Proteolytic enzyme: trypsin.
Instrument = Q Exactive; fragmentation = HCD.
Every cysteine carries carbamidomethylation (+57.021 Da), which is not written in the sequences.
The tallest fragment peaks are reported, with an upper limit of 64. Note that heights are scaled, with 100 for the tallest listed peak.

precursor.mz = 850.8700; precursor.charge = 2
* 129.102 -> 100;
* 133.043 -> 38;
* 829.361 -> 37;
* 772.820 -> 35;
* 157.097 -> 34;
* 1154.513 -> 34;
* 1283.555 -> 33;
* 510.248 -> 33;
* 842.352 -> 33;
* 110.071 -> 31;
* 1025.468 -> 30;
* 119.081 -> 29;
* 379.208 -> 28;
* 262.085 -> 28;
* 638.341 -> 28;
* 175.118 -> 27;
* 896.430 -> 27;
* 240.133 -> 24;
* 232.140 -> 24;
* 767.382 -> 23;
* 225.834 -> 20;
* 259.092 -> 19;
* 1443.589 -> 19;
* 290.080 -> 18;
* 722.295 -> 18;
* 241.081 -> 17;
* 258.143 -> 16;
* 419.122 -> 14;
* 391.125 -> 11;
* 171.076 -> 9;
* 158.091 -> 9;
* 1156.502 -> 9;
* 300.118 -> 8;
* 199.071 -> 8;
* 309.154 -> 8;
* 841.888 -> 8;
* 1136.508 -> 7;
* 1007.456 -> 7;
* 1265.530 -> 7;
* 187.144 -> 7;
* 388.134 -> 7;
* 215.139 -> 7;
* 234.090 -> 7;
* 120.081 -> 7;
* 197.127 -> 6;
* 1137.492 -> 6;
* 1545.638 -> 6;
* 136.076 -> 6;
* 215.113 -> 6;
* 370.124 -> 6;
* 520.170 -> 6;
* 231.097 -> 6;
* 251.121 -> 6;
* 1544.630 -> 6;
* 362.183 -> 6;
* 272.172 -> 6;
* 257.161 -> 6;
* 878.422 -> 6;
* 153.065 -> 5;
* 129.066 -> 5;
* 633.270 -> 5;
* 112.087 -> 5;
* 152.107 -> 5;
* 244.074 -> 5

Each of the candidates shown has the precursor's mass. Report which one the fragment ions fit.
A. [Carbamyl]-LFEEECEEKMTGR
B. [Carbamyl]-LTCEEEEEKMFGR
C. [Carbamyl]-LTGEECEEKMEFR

B ([Carbamyl]-LTCEEEEEKMFGR). b and y ion matches: 5 for A, 16 for B and 7 for C.

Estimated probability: 0.90
Identified fragments: 175.118 y1 +R, 232.140 y2 +G, 379.208 y3 +F, 510.248 y4 +M, 638.341 y5 +K, 767.382 y6 +E, 896.430 y7 +E, 1025.468 y8 +E, 1154.513 y9 +E, 1283.555 y10 +E, 1443.589 y11 +C, 722.295 y11++, 1544.630 y12 +T, 772.820 y12++, 157.097 b1 +[Carbamyl]-L, 258.143 b2 +T, 158.091 y1-NH3, 215.113 y2-NH3, 362.183 y3-NH3, 878.422 y7-H2O, 1007.456 y8-H2O, 1136.508 y9-H2O, 1137.492 y9-NH3, 633.270 y10-H2O++, 240.133 b2-H2O, 129.102 a1, 842.352 precursor-NH3++, 231.097 int. EE-CO, 234.090 int. TC-CO, 241.081 int. EE-H2O, 244.074 int. TC-H2O, 259.092 int. EE, 262.085 int. TC, 290.080 int. CE, 370.124 int. EEE-H2O, 388.134 int. EEE, 391.125 int. TCE, 419.122 int. CEE, 520.170 int. TCEE, 112.087 Imm-R-NH3, 120.081 Imm-F, 133.043 Imm-C(cam), 1545.638 y12 isotope